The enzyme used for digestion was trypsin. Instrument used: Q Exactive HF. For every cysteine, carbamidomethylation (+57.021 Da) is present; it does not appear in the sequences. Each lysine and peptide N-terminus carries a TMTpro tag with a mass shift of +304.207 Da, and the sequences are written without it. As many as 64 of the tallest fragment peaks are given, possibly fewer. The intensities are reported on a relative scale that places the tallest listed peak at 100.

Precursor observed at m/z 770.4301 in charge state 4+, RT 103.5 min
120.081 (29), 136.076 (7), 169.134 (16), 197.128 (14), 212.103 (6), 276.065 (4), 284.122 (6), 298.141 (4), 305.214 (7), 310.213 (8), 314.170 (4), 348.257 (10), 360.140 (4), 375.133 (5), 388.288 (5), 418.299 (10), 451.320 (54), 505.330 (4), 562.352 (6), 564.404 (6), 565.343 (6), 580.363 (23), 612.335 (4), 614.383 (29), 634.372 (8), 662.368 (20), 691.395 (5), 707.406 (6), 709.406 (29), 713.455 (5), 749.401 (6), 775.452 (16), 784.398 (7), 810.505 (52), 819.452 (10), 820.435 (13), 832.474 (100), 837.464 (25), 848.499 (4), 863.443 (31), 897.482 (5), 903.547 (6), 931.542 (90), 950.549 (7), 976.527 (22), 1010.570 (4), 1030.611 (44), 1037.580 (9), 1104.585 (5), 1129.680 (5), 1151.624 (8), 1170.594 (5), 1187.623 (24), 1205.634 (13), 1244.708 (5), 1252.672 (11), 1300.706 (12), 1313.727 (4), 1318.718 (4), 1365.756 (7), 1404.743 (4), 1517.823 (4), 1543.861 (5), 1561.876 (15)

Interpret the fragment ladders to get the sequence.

The 4+ precursor at m/z 770.4301 corresponds to a neutral mass of 3077.691 Da.

Starting from water plus a proton (19.018), the y series reads from the C-terminus:
y1 451.320: +432.302 = K(+304.21)
y2 580.363: +129.043 = E
y3 709.406: +129.043 = E
y4 837.464: +128.058 = Q
y5 950.549: +113.085 = L/I
y6 1037.580: +87.031 = S
y7 1151.624: +114.044 = N
y8 1252.672: +101.048 = T
y9 1365.756: +113.084 = L/I
y11 1561.876: +196.120 = a gap (could be P + V, in either order)
From the final y ion to the whole peptide (MH+): 1516.82 = an unresolved gap

The b-ion series, read from the N-terminus, with a start of 1.007 (one proton):
b1 418.299: +417.292 = L/I with the terminal +304.21
b3 662.368: +244.069 = a gap (could be D + E, or M(+15.99) + P, in either order)
b4 775.452: +113.084 = L/I
b5 832.474: +57.022 = G
b6 931.542: +99.068 = V
b7 1030.611: +99.069 = V
b8 1129.680: +99.069 = V
b9 1244.708: +115.028 = D
b10 1404.743: +160.035 = C(+57.02)
b11 1517.823: +113.080 = L/I

What the steps support is L(244.069 Da)LGVVVDCL(196.120 Da)LTNSLQEEK; they leave the rest open. L stands for leucine or isoleucine, which have the same mass.

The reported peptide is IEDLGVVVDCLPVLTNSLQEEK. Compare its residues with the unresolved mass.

ED accounts for the 244.069 gap (calc. 244.070).
PV accounts for the 196.120 gap (calc. 196.121).
The peptide's calculated mass is 3077.682 Da.

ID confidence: 99%
Marked peaks: {"y1 +K": 451.320, "y2 +E": 580.363, "y3 +E": 709.406, "y4 +Q": 837.464, "y5 +L": 950.549, "y6 +S": 1037.580, "y7 +N": 1151.624, "y8 +T": 1252.672, "y9 +L": 1365.756, "y11 +PV": 1561.876, "b1 +I": 418.299, "b3 +ED": 662.368, "b4 +L": 775.452, "b5 +G": 832.474, "b6 +V": 931.542, "b7 +V": 1030.611, "b8 +V": 1129.680, "b9 +D": 1244.708, "b10 +C": 1404.743, "b11 +L": 1517.823, "y2-H2O": 562.352, "y3-H2O": 691.395, "y4-H2O": 819.452, "y4-NH3": 820.435, "y11-H2O": 1543.861, "a3": 634.372, "a6": 903.547, "PV-CO internal": 169.134, "PV internal": 197.128, "DC internal": 276.065, "LPV internal": 310.213, "VVD internal": 314.170, "VDC internal": 375.133, "PVLTNS internal": 612.335, "tag ion": 305.214}